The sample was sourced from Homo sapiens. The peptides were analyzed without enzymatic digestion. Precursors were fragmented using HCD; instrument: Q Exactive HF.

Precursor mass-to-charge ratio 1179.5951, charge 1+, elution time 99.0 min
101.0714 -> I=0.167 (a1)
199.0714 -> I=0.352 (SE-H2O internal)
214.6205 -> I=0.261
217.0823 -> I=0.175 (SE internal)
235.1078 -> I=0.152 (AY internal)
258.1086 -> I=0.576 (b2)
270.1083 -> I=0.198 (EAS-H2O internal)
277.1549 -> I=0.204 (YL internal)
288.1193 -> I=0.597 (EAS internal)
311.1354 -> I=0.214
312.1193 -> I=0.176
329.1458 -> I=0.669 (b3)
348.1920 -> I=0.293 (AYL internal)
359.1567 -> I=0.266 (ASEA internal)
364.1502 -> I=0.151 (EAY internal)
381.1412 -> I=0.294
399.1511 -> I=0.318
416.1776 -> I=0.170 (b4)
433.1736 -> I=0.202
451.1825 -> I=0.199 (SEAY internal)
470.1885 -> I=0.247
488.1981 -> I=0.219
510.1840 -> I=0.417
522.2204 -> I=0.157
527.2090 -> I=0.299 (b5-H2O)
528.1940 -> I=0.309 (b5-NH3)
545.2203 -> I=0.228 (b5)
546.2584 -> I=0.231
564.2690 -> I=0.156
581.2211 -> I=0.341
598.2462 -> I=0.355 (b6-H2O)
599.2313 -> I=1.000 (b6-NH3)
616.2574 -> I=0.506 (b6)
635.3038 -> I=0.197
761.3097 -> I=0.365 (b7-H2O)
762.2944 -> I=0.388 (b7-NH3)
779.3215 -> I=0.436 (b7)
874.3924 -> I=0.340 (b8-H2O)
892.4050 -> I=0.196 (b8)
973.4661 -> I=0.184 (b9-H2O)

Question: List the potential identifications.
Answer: QEASEAYLVGL - confident

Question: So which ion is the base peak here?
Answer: Peak at m/z 599.2313, assigned b6-NH3: the first 6 residues (QEASEA), charge 1+ after loss of ammonia.

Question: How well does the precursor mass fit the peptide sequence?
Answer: Since the calculated m/z is 1179.5892, the error works out to +5.0 ppm.